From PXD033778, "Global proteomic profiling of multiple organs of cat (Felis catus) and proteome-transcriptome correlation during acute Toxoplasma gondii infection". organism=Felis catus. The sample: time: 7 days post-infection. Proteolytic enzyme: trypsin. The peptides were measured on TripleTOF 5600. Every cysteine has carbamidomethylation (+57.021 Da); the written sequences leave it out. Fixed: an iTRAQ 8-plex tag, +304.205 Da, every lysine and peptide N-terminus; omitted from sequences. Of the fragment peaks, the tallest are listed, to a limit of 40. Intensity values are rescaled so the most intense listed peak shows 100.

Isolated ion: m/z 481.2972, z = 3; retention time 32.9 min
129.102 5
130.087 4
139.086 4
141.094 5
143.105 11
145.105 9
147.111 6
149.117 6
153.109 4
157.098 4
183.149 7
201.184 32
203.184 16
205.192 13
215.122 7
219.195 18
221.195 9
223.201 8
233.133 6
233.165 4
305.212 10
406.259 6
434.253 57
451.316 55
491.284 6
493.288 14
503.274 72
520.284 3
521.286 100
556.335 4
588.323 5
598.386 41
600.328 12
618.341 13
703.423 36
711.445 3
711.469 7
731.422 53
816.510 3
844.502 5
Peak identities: 451.32 (y1), 598.39 (y2), 711.47 (y3), 434.25 (b1), 521.29 (b2), 618.34 (b3), 731.42 (b4), 844.50 (b5), 503.27 (b2-18), 600.33 (b3-18), 406.26 (a1), 493.29 (a2), 703.42 (a4), 816.51 (a5), 305.21 (whole tag)
First choice: ESPLLFK 99%
Calculated mass: 1440.8802 Da
Mass error: -7.2 ppm
Share of listed intensity explained: 71%
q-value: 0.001
Protein: FERM domain-containing protein (MSN, A0ABI7X2K5)
Position in protein: 149-155
Species: Felis catus